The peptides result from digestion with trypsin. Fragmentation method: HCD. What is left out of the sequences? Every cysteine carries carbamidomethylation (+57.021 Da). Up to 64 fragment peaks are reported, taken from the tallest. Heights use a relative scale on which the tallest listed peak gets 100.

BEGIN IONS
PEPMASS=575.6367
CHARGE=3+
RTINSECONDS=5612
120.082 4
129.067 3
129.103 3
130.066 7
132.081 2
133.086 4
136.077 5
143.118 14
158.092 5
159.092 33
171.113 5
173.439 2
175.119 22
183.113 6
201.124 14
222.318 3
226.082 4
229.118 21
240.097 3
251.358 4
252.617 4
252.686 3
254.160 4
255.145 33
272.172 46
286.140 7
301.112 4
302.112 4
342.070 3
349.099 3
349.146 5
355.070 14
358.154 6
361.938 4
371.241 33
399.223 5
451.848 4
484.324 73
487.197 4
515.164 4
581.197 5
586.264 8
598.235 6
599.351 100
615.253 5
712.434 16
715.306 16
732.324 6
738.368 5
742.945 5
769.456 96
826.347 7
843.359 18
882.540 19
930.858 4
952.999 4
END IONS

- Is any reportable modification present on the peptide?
  None.

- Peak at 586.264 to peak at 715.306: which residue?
  The distance between the peaks is 129.042, which fits the residue mass of glutamate (E), 129.043.

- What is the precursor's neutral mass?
  The neutral mass is 1723.888 Da, from (m/z − 1.00728) × 3.

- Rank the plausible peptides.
  LDWGNEQLGLDLVPR [0.99]

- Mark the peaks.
  175.119 y1
272.172 y2
371.241 y3
484.324 y4
599.351 y5
712.434 y6
769.456 y7
882.540 y8
229.118 b2
586.264 b5
715.306 b6
843.359 b7
158.092 y1-NH3
254.160 y2-H2O
255.145 y2-NH3
201.124 a2
143.118 internal LG-CO
171.113 internal LG
286.140 internal GLD
301.112 internal GNE
302.112 internal DW
358.154 internal WGN
399.223 internal LGLD
487.197 internal WGNE
159.092 immonium W

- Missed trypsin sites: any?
  Missed sites: 0.

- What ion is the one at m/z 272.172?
  m/z 272.172 = y2; the last 2 residues (PR), charge 1+.

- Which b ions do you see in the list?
  b2, b5, b6 and b7.

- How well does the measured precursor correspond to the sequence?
  Theoretical m/z = 575.6371, thus error = -0.6 ppm.